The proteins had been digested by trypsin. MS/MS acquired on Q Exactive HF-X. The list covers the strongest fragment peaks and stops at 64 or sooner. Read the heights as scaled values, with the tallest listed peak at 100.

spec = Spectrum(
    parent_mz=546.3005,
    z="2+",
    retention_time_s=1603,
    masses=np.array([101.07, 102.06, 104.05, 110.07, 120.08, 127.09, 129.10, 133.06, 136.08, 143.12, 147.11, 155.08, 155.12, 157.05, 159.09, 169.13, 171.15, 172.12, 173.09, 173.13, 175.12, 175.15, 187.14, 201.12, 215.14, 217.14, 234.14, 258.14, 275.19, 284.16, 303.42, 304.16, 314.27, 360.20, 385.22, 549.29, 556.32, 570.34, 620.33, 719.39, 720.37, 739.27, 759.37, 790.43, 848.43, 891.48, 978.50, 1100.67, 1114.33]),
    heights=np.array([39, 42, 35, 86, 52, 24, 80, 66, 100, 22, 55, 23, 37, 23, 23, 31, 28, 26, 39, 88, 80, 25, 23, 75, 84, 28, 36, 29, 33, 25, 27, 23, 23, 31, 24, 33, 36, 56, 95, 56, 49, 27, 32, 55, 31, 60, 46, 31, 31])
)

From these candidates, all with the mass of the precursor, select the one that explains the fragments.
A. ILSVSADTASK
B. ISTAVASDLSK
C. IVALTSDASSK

Result: B, ISTAVASDLSK. Compare the matched b and y ions: 3 for A, 10 for B and 3 for C.

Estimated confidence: 99%
Explained peaks: y6 (620.33); a2 (173.13); y1-H2O (129.10); b2 (201.12); y9 (891.48); y7 (719.39); y8 (790.43); y1 (147.11); y10 (978.50); y2 (234.14); y5 (549.29); y7^2 (360.20); internal-VAS (258.14); b3-H2O (284.16)